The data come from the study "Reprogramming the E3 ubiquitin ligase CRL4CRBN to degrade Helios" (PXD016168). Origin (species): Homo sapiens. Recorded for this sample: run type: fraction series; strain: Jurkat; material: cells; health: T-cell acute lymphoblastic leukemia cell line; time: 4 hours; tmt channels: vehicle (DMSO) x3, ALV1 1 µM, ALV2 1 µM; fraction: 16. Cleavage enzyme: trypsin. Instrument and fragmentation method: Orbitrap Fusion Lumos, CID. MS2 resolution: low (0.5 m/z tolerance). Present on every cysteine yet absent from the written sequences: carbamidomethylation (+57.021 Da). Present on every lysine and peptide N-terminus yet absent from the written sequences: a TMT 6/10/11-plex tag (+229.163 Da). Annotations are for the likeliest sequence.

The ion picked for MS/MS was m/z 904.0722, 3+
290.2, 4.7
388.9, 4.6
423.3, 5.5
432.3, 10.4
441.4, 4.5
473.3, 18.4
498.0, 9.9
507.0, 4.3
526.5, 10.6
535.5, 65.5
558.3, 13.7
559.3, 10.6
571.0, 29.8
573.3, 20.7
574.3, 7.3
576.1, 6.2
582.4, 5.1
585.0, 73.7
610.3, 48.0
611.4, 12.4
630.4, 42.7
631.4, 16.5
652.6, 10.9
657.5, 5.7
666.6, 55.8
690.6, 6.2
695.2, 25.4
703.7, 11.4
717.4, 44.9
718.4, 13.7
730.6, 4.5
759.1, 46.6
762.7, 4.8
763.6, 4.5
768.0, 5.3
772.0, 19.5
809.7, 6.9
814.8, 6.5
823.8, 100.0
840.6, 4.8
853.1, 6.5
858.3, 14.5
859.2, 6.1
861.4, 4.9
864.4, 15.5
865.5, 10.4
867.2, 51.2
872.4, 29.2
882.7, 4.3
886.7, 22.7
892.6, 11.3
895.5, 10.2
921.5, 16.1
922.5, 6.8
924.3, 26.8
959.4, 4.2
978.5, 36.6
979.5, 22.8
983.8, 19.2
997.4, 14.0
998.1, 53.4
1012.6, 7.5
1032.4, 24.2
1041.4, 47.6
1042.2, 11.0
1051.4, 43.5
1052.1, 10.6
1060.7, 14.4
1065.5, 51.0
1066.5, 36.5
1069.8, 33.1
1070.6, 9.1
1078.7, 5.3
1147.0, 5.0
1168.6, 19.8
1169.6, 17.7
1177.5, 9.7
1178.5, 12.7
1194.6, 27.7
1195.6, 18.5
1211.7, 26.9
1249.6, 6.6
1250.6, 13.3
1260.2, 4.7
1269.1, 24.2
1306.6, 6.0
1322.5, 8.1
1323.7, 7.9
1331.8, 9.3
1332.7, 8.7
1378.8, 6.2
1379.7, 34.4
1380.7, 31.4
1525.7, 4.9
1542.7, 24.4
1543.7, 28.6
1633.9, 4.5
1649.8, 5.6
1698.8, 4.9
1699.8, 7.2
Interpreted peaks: 290.2 -> y2 +N[Deamidated]R; 573.3 -> y5 +PGE; 630.4 -> y6 +G; 717.4 -> y7 +S; 864.4 -> y8 +F; 921.5 -> y9 +G; 978.5 -> y10 +G; 1065.5 -> y11 +S; 1194.6 -> y12 +E; 1322.5 -> y13 +Q; 1379.7 -> y14 +G; 690.6 -> y14++; 1542.7 -> y15 +Y; 772.0 -> y15++; 1698.8 -> y17 +GV; 1051.4 -> y21++; 473.3 -> b2 +QD; 610.3 -> b3 +H; 441.4 -> b6++ +PSS; 1012.6 -> b7 +M; 507.0 -> b7++; 535.5 -> b8++ +G; 1168.6 -> b9 +V; 585.0 -> b9++; 1331.8 -> b10 +Y; 666.6 -> b10++; 695.2 -> b11++ +G; 759.1 -> b12++ +Q; 823.8 -> b13++ +E; 867.2 -> b14++ +S; 895.5 -> b15++ +G; 924.3 -> b16++ +G; 997.4 -> b17++ +F; 1041.4 -> b18++ +S; 1069.8 -> b19++ +G; 1525.7 -> y15-NH3; 886.7 -> b15-H2O++; 1060.7 -> b19-H2O++; 582.4 -> a3; 574.3 -> y5 isotope; 611.4 -> b3 isotope; 631.4 -> y6 isotope; 718.4 -> y7 isotope; 865.5 -> y8 isotope; 922.5 -> y9 isotope; 979.5 -> y10 isotope; 1066.5 -> y11 isotope; 1169.6 -> b9 isotope; 1195.6 -> y12 isotope; 1323.7 -> y13 isotope; 1332.7 -> b10 isotope; 1380.7 -> y14 isotope; 1543.7 -> y15 isotope
Putative peptide: QDHPSSMGVYGQESGGFSGPGEN[Deamidated]R
Posterior probability: 0.85
Competing matches: other (prob. 0.15)
Theoretical neutral mass: 2709.1928 Da
Precursor error: +0.7 ppm
Share of listed intensity explained: 72%
Bonds covered: 17 of 23
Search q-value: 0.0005
From protein: RNA-binding protein EWS (EWSR1, Q01844)
Residues: 269-292
Protein's organism: Homo sapiens
Order taken from the database: Q1-D2, P4-S6, P20-E22, N23-R24